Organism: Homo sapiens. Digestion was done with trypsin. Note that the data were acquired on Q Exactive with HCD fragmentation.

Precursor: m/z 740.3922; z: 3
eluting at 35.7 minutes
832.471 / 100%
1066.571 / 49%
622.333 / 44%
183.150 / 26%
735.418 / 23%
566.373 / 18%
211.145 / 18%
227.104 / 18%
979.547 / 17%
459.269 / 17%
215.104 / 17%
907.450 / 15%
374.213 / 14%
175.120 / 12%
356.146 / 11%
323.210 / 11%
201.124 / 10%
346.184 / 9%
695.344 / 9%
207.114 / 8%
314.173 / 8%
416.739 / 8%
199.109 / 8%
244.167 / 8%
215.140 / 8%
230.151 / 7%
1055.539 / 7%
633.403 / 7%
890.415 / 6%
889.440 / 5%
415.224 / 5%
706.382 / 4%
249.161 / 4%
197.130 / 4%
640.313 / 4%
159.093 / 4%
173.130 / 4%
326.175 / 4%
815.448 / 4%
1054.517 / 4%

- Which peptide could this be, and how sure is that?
  #1 DVVTKYSNFVSFPLYLNGR	secure, 99%

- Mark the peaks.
  * 175.120 = y1
* 346.184 = y3
* 459.269 = y4
* 622.333 = y5
* 735.418 = y6
* 832.471 = y7
* 416.739 = y7^2+
* 979.547 = y8
* 1066.571 = y9
* 215.104 = b2
* 314.173 = b3
* 415.224 = b4
* 706.382 = b6
* 907.450 = b8
* 1054.517 = b9
* 815.448 = y7-17
* 889.440 = b8-18
* 173.130 = internal-VT-28
* 183.150 = internal-PL-28
* 201.124 = internal-VT
* 211.145 = internal-PL
* 230.151 = internal-TK